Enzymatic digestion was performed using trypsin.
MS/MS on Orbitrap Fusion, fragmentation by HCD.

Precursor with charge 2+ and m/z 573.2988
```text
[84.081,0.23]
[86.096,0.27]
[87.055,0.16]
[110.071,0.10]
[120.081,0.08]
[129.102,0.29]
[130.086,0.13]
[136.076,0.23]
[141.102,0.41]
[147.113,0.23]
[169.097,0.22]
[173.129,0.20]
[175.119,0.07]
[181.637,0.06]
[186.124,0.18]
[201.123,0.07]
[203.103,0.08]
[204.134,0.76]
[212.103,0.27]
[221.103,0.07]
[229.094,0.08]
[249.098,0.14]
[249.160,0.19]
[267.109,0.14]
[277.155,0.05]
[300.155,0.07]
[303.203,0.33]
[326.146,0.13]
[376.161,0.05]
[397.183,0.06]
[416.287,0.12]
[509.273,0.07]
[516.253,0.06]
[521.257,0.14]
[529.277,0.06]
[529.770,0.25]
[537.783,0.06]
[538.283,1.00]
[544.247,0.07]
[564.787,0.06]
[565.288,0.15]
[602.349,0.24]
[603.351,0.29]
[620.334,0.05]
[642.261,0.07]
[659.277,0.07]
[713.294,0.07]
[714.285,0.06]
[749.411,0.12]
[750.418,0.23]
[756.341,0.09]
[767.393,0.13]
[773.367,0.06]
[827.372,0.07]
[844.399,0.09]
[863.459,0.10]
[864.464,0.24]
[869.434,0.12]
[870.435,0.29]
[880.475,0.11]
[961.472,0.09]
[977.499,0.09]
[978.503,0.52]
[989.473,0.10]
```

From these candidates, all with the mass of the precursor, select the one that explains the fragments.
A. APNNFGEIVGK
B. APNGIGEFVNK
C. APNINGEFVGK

Choice A (APNNFGEIVGK). Series b and y, matched ions: 12 for A, 5 for B and 7 for C.

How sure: 0.99
Peak identities: 204.134 is y2 | 141.102 is a2 | 303.203 is y3 | 129.102 is y1-18 | 86.096 is imm L/I | 602.349 is y6 | 147.113 is y1 | 84.081 is imm K-17 | 169.097 is b2 | 186.124 is y2-18 | 87.055 is imm N | 326.146 is int PNN | 130.086 is y1-17 | 416.287 is y4 | 749.411 is y7 | 863.459 is y8 | 977.499 is y9 | 120.081 is imm F | 544.247 is b5 | 659.277 is int PNNFGE | 300.155 is int GEI | 713.294 is b7-17 | 564.787 is p-17(2+) | 537.783 is y10(2+) | 397.183 is b4 | 516.253 is a5 | 376.161 is int NNF